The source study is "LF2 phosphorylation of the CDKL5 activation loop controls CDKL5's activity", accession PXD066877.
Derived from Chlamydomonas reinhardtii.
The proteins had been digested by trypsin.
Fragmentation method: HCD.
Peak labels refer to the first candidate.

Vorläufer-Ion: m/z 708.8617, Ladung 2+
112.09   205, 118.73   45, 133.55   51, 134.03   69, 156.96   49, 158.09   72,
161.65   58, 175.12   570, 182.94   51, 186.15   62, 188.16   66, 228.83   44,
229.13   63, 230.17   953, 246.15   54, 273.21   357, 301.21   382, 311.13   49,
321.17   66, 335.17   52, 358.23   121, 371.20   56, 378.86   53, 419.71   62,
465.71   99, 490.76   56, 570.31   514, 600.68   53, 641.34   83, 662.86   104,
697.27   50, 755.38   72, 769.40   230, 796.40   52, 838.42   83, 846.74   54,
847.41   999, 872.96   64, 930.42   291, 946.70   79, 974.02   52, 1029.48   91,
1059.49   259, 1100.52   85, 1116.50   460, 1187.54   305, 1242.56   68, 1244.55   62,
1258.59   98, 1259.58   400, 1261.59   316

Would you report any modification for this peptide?
Modified: yes (a TMT 6/10/11-plex tag on the N-terminus, deamidation on Q6 and carbamidomethylation on C7).

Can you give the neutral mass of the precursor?
The neutral mass is 1415.709 Da, from (m/z − 1.00728) × 2.

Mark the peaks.
175.12	y1
246.15	y2
847.41	y8
1059.49	y10
1116.50	y11
301.21	b1
358.23	b2
570.31	b4
641.34	b5
930.42	b7
1029.48	b8
1100.52	b9
158.09	y1-NH3
229.13	y2-NH3
371.20	y4-NH3
273.21	a1
112.09	imm(R-NH3)
230.17	whole tag

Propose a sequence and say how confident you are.
1) (tmt)-AGPDAQ(deam)C(cam)VAAAR, 98%

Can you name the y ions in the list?
y1, y2, y8, y10 and y11.

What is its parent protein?
Importin subunit alpha (CHLRE_02g094350v5, A0A2K3E1G3), residues 243 to 254.

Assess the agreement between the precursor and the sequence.
A theoretical m/z of 708.8588 puts the error at +4.1 ppm.

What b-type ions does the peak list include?
b1, b2, b4, b5, b7, b8 and b9.